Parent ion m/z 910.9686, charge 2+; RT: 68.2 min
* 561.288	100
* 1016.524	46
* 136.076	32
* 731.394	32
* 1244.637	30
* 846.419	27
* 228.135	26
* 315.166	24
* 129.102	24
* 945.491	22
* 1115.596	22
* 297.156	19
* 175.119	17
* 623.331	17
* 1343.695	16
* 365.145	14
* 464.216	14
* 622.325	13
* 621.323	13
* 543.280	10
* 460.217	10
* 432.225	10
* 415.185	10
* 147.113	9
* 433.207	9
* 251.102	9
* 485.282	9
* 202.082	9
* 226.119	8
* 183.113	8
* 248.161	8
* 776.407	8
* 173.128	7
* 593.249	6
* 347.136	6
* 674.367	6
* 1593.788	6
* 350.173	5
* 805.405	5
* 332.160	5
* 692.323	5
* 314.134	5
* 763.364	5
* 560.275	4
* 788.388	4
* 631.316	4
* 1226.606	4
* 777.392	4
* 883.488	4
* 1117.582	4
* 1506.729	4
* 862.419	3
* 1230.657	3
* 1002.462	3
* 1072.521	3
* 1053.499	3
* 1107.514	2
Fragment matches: 129.102 is y1-H2O; 136.076 is immonium Y; 147.113 is y1; 202.082 is int. NS; 228.135 is b2; 248.161 is y2; 251.102 is int. SY; 297.156 is b3-H2O; 314.134 is int. PSE; 315.166 is b3; 332.160 is int. SYV-H2O; 347.136 is int. NSY-H2O; 350.173 is int. SYV; 365.145 is int. NSY; 415.185 is int. PSET; 460.217 is b4-H2O; 464.216 is int. NSYV; 543.280 is y5-H2O; 560.275 is b5-NH3; 561.288 is y5; 674.367 is y6; 731.394 is y7; 788.388 is b7-NH3; 805.405 is b7; 846.419 is y8; 945.491 is y9; 1016.524 is y10; 1072.521 is b10-H2O; 1115.596 is y11; 1244.637 is y12; 1343.695 is y13; 1593.788 is y15
Peptide call: INSYVEVAVDGLPSETK
Assignment confidence: 99%
Modified residues: none; Elemental formula: C80H129N19O29; Precursor mass error: +1.3 ppm; Matched intensity: 76%; Bond coverage: 13 of 16; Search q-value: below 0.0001; Neutral mass: 1819.923 Da; Order not shown by the fragments: I1-N2, P13-E15

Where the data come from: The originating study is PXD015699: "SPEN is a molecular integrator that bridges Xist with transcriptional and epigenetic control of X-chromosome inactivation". The sample originates from Mus musculus. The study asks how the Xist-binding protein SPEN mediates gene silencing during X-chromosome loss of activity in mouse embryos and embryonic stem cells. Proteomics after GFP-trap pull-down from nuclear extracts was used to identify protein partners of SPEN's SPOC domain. Sample details: material: nuclear extract; extract: GFP-trap immunoprecipitate. The proteins underwent trypsin digestion. MS2 spectra: HCD, acquired on Q Exactive HF-X.